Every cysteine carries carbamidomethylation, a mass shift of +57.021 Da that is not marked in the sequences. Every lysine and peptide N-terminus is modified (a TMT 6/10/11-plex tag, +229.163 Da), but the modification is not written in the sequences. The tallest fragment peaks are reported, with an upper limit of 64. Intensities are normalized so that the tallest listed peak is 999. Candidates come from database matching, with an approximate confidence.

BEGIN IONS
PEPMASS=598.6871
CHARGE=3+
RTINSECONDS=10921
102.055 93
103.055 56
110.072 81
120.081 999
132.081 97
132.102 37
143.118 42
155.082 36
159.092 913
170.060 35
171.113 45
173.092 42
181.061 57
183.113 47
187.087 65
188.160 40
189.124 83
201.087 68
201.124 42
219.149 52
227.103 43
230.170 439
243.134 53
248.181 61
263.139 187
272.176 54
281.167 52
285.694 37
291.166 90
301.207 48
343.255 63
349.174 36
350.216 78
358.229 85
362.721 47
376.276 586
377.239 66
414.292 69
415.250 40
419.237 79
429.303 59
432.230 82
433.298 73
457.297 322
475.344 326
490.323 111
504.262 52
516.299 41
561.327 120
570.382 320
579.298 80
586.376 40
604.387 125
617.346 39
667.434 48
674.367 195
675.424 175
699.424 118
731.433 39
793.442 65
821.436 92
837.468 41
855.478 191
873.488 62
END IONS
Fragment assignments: E immonium = 102.055, F immonium = 120.081, internal VA-CO = 143.118, internal VA = 171.113, internal AE-CO = 173.092, internal AE = 201.087, whole tag = 230.170, internal LE = 243.134, b1 = 301.207, b2 = 358.229, y1 = 376.276, a3 = 429.303, b3 = 457.297, y2 = 475.344, b4 = 570.382, y3-H2O = 586.376, y3 = 604.387, y4 = 675.424, b5 = 699.424, b7-H2O = 855.478, b7 = 873.488
Assignment: AGVLESSFVAEVK (0.99)
Mods: only the fixed ones | Molecular formula: C76[13C]8H138N16[15N]2O24 | Theoretical neutral mass: 1793.0340 Da | Error: +3.0 ppm | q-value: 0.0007 | Residues the ladder does not order: F8-V9

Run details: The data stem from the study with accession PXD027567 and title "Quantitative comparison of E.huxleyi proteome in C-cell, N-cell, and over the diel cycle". Taxonomy: Emiliania huxleyi. Peptides were produced with trypsin as the protease. The instrument was Q Exactive HF, and the fragmentation method was HCD.